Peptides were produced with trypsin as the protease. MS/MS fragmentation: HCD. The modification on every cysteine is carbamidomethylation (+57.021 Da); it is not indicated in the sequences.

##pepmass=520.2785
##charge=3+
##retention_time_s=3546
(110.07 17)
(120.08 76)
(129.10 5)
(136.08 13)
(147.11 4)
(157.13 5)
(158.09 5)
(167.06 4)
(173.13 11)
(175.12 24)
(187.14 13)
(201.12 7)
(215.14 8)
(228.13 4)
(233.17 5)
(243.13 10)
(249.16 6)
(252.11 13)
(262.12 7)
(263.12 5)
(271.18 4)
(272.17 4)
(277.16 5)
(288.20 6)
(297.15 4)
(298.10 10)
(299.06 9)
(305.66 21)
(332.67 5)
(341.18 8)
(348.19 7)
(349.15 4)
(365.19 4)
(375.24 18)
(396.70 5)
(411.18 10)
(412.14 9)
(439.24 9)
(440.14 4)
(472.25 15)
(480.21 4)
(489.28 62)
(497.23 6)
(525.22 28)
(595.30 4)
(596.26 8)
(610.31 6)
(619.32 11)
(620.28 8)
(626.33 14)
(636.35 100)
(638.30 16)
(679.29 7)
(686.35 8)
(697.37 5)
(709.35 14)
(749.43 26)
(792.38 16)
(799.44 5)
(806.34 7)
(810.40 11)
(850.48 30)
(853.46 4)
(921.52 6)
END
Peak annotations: y(1) +R 175.12, y(2) +L 288.20, y(3) +S 375.24, y(4) +N 489.28, y(5) +F 636.35, y(6) +L 749.43, y(7) +T 850.48, y(8) +A 921.52, b(3) +LCH 411.18, b(4) +N 525.22, b(4)^2+ 263.12, b(5) +L 638.30, b(6) +A 709.35, b(7) +T 810.40, y(1)-17 158.09, y(2)-17 271.18, y(4)-17 472.25, y(5)-17 619.32, b(7)-18 792.38, b(7)-18^2+ 396.70, a(4) 497.23, a(5) 610.31, int(SL-28) 173.13, int(TL-28) 187.14, int(SL) 201.12, int(TL) 215.14, int(NL) 228.13, int(HN) 252.11, int(FN) 262.12, int(CH) 298.10, int(FNS) 349.15, int(HNL) 365.19, int(CHN) 412.14, imm H 110.07, imm F 120.08
Putative IDs:
  LCHNLATLFNSLR 0.99
Modifications: only the fixed ones; Elemental formula: C68H111N21O19S; Calculated monoisotopic mass: 1557.8086 Da; Precursor mass error: +3.3 ppm; Matched intensity: 75%; Cleavages seen: 10 of 12; Precursor neutral mass: 1557.814 Da; Residues the ladder does not order: L1-H3